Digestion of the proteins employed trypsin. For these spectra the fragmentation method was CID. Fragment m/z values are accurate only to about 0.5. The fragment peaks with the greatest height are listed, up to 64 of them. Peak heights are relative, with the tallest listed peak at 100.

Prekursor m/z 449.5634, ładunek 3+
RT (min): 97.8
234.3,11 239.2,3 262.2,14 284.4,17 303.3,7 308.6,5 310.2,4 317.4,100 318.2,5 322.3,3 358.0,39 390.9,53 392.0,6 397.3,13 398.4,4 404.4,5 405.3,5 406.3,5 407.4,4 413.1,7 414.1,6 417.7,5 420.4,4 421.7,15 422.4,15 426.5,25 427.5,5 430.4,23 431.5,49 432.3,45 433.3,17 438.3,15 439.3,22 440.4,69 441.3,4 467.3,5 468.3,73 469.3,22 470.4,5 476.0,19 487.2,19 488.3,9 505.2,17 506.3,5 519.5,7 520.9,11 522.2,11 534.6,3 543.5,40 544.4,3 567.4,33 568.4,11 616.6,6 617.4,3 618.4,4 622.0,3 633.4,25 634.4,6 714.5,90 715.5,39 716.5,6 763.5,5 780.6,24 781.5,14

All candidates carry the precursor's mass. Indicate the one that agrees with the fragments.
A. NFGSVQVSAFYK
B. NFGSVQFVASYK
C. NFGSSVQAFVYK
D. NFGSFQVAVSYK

B
b and y ion matches: 11 for A, 16 for B, 6 for C and 9 for D.

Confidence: 0.99
Fragment annotation: 262.2 (b2) | 284.4 (y5(2+)) | 310.2 (y2) | 317.4 (b6(2+)) | 358.0 (y6(2+)) | 390.9 (b7(2+)) | 397.3 (y3) | 398.4 (y3 M+1) | 406.3 (b4) | 431.5 (b8-H2O(2+)) | 440.4 (b8(2+)) | 468.3 (y4) | 469.3 (y4 M+1) | 476.0 (b9(2+)) | 487.2 (b5-H2O) | 505.2 (b5) | 506.3 (b5 M+1) | 519.5 (b10(2+)) | 543.5 (y10(2+)) | 567.4 (y5) | 568.4 (y5 M+1) | 633.4 (b6) | 634.4 (b6 M+1) | 714.5 (y6) | 715.5 (y6 M+1) | 780.6 (b7) | 781.5 (b7 M+1)